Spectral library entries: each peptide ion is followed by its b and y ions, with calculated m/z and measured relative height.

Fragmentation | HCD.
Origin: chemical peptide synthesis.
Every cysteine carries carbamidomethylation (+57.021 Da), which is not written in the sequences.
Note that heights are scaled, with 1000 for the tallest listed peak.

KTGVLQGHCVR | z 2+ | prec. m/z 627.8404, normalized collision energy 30
	869.441 : 1000 "y7"
	756.357 : 722 "y6"
	1126.579 : 655 "y10"
	1025.531 : 585 "y9"
	563.793 : 543 "y10^2+"
	175.119 : 423 "y1"
	513.269 : 418 "y9^2+"
	435.224 : 128 "y7^2+"
	386.240 : 113 "b4"
	571.277 : 109 "y4"
	230.150 : 93 "b2"

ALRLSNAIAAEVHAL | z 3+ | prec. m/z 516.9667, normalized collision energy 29
	726.426 : 1000 "b7"
	710.383 : 610 "y7"
	639.346 : 254 "y6"
	340.198 : 208 "y3"
	363.716 : 171 "b7^2+"
	655.389 : 164 "b6"
	839.510 : 129 "b8"
	568.309 : 105 "y5"
	439.266 : 98 "y4"
	132.102 : 59 "y1"
	355.695 : 49 "y7^2+"
	823.467 : 47 "y8"
	709.399 : 37 "b14^2+"
	328.198 : 36 "b6^2+"
	185.128 : 35 "b2"
	420.259 : 28 "b8^2+"
	910.547 : 27 "b9"
	541.346 : 21 "b5"
	320.177 : 19 "y6^2+"
	412.237 : 15 "y8^2+"
	455.777 : 14 "b9^2+"
	605.351 : 12 "b12^2+"
	203.139 : 10 "y2"
	454.314 : 7 "b4"
	894.504 : 6 "y9"

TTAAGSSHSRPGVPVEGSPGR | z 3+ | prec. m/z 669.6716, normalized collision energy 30
	902.956 : 1000 "y19^2+"
	831.919 : 906 "y17^2+"
	867.438 : 682 "y18^2+"
	803.408 : 265 "y16^2+"
	759.892 : 246 "y15^2+"
	203.103 : 229 "b2"
	716.376 : 193 "y14^2+"
	647.847 : 180 "y13^2+"
	399.709 : 177 "y8^2+"
	798.410 : 165 "y8"
	274.140 : 143 "b3"
	605.302 : 138 "b13^2+"
	473.247 : 101 "y5"
	345.177 : 76 "b4"
	1209.597 : 54 "b13"
	478.731 : 51 "b10^2+"
	953.480 : 49 "y20^2+"
	701.358 : 46 "y7"
	1051.553 : 44 "y11"
	604.331 : 40 "y12^2+"
	703.363 : 32 "b15^2+"
	555.768 : 31 "b12^2+"
	526.280 : 24 "y11^2+"
	329.193 : 21 "y3"
	175.119 : 15 "y1"

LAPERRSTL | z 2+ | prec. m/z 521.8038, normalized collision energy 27
	465.262 : 1000 "y8^2+"
	316.696 : 280 "y5^2+"
	429.743 : 155 "y7^2+"
	185.128 : 64 "b2"
	632.384 : 48 "y5"
	405.733 : 41 "b7^2+"
	411.224 : 32 "b4"
	362.217 : 32 "b6^2+"
	858.479 : 22 "y7"

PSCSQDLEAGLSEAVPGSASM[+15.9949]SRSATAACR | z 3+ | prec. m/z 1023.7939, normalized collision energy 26
	763.346 : 1000 "y15^2+"
	1041.489 : 404 "y21^2+"
	1077.007 : 403 "y22^2+"
	956.436 : 277 "y19^2+"
	1141.529 : 245 "y23^2+"
	675.240 : 167 "b6"
	848.399 : 150 "y17^2+"
	1198.071 : 141 "y24^2+"
	917.367 : 130 "b8"
	988.404 : 123 "b9"
	1363.129 : 118 "y27^2+"
	1255.584 : 113 "y25^2+"
	1544.690 : 99 "b15"
	812.880 : 89 "y16^2+"
	345.123 : 82 "b3"
	788.324 : 79 "b7"
	912.920 : 76 "y18^2+"
	560.213 : 65 "b5"
	1012.978 : 58 "y20^2+"
	432.155 : 53 "b4"
	1158.510 : 42 "b11"
	175.119 : 31 "y1"
	642.793 : 28 "y12^2+"
	185.092 : 28 "b2"
	607.274 : 23 "y11^2+"

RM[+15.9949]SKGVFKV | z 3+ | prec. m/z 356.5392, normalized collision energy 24
	475.766 : 1000 "b8^2+"
	118.086 : 584 "y1"
	549.340 : 391 "y5"
	393.250 : 324 "y3"
	411.718 : 286 "b7^2+"
	391.176 : 242 "b3"
	822.429 : 228 "b7"
	338.184 : 203 "b6^2+"
	675.361 : 182 "b6"
	246.181 : 154 "y2"
	260.139 : 139 "b4^2+"
	304.144 : 131 "b2"
	519.271 : 122 "b4"
	492.318 : 57 "y4"
	288.650 : 51 "b5^2+"

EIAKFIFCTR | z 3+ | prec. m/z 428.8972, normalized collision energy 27
	583.266 : 1000 "y4"
	436.197 : 942 "y3"
	843.418 : 246 "y6"
	521.779 : 217 "y8^2+"
	276.167 : 210 "y2"
	292.136 : 168 "y4^2+"
	696.350 : 138 "y5"
	486.260 : 114 "y7^2+"
	175.119 : 74 "y1"
	218.602 : 39 "y3^2+"
	589.334 : 20 "b5"
	578.321 : 17 "y9^2+"
	243.134 : 17 "b2"
	702.419 : 12 "b6"
	348.679 : 9 "y5^2+"
	442.266 : 7 "b4"
	422.213 : 6 "y6^2+"
	971.513 : 4 "y7"
	849.487 : 3 "b7"

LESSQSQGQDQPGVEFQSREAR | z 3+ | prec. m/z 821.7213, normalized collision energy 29
	959.954 : 1000 "y17^2+"
	852.408 : 899 "y15^2+"
	1111.015 : 640 "y20^2+"
	702.355 : 498 "y12^2+"
	638.326 : 417 "y11^2+"
	243.134 : 347 "b2"
	916.438 : 327 "y16^2+"
	759.868 : 217 "y13^2+"
	1023.983 : 204 "y18^2+"
	1067.499 : 199 "y19^2+"
	823.898 : 130 "y14^2+"
	1175.536 : 102 "y21^2+"
	330.166 : 91 "b3"
	246.156 : 83 "y2"
	511.754 : 77 "y8^2+"
	589.799 : 48 "y10^2+"
	447.233 : 43 "y7^2+"
	175.119 : 35 "y1"
	545.257 : 32 "b5"
	632.289 : 30 "b6"
	1060.454 : 22 "b10"
	417.198 : 22 "b4"
	373.699 : 20 "y6^2+"
	1188.513 : 18 "b11"
	945.427 : 18 "b9"

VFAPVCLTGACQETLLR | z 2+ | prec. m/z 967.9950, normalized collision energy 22
	809.408 : 1000 "y14^2+"
	844.927 : 393 "y15^2+"
	1148.573 : 145 "y10"
	1047.525 : 136 "y9"
	1421.688 : 104 "y12"
	1617.809 : 89 "y14"
	1261.657 : 64 "y11"
	919.467 : 58 "y7"
	247.144 : 57 "b2"
	787.417 : 53 "b7"
	318.181 : 45 "b3"
	990.504 : 40 "y8"
	175.119 : 36 "y1"
	888.465 : 35 "b8"
	1016.523 : 33 "b10"
	711.347 : 30 "y12^2+"
	514.302 : 28 "b5"
	918.461 : 28 "y16^2+"
	674.333 : 24 "b6"
	759.436 : 23 "y6"
	288.203 : 23 "y2"
	401.287 : 17 "y3"
	631.377 : 16 "y5"
	1520.756 : 16 "y13"
	945.486 : 15 "b9"
	502.335 : 14 "y4"
	415.234 : 13 "b4"
	1647.787 : 12 "b15"
	1688.846 : 7 "y15"
	1760.871 : 6 "b16"
	1176.554 : 5 "b11"

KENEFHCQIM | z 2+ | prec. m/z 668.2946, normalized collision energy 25
	593.769 : 1000 "b9^2+"
	537.227 : 956 "b8^2+"
	785.358 : 186 "b6"
	1073.447 : 103 "b8"
	473.198 : 102 "b7^2+"
	945.388 : 96 "b7"
	688.291 : 92 "y5"
	263.142 : 86 "y2"
	551.232 : 76 "y4"
	648.299 : 62 "b5"
	150.058 : 53 "y1"
	1207.487 : 49 "y9"
	501.230 : 44 "b4"
	1078.444 : 42 "y8"
	835.359 : 40 "y6"
	391.201 : 28 "y3"
	258.145 : 19 "b2"
	964.402 : 13 "y7"
	372.188 : 13 "b3"
	393.182 : 11 "b6^2+"

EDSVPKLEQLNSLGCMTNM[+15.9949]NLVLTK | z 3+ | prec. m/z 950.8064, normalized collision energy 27
	361.245 : 1000 "y3"
	248.160 : 575 "y2"
	948.518 : 441 "y8"
	1397.659 : 383 "y12"
	460.313 : 378 "y4"
	1049.566 : 342 "y9"
	1180.606 : 312 "y10"
	147.113 : 300 "y1"
	1139.594 : 234 "b10"
	1026.510 : 208 "b9"
	670.822 : 203 "y11^2+"
	670.838 : 203 "b12^2+"
	687.440 : 191 "y6"
	1453.753 : 173 "b13"
	727.380 : 170 "b13^2+"
	1340.637 : 158 "y11"
	1340.669 : 158 "b12"
	431.177 : 152 "b4"

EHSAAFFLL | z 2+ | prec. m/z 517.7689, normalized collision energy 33
	643.283 : 1000 "b6"
	790.352 : 677 "b7"
	496.215 : 321 "b5"
	132.102 : 318 "y1"
	245.186 : 262 "y2"
	267.109 : 130 "b2"
	425.178 : 85 "b4"
	903.436 : 71 "b8"
	354.141 : 68 "b3"
	395.680 : 11 "b7^2+"
	322.145 : 9 "b6^2+"
	392.254 : 3 "y3"

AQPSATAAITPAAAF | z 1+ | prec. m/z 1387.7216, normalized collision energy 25
	912.479 : 1000 "b10"
	811.431 : 768 "b9"
	698.347 : 549 "b8"
	577.298 : 319 "y6"
	476.250 : 304 "y5"
	1188.626 : 267 "y13"
	627.310 : 216 "b7"
	1151.605 : 185 "b13"
	1222.643 : 184 "b14"
	1080.568 : 106 "b12"
	556.273 : 86 "b6"
	761.419 : 79 "y8"
	690.382 : 54 "y7"
	832.456 : 38 "y9"